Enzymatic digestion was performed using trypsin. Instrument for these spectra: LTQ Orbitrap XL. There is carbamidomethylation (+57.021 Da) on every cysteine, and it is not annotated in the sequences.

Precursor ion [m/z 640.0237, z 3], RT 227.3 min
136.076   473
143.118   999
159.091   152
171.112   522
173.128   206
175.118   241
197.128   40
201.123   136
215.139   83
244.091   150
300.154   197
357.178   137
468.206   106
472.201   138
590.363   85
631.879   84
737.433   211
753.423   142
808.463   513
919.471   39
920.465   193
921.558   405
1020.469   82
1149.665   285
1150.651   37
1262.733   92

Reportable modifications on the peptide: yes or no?
No, there is none to report.

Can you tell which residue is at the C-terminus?
R = arginine.

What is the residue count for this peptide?
Length: 17 residues.

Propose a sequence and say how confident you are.
GLELNELDIIAFSSLKR
ID confidence: very high, 99%

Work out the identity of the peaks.
143.118 = a2, 171.112 = b2, 173.128 = internal SL-CO, 175.118 = y1, 201.123 = internal SL, 244.091 = internal NE, 300.154 = b3, 357.178 = internal ELN, 472.201 = internal NELD, 590.363 = y5, 631.879 = y11++, 737.433 = y6, 753.423 = y13++, 808.463 = y7, 921.558 = y8, 1149.665 = y10, 1262.733 = y11

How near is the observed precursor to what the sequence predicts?
The m/z should be 640.0263 in theory, so the error is -4.1 ppm.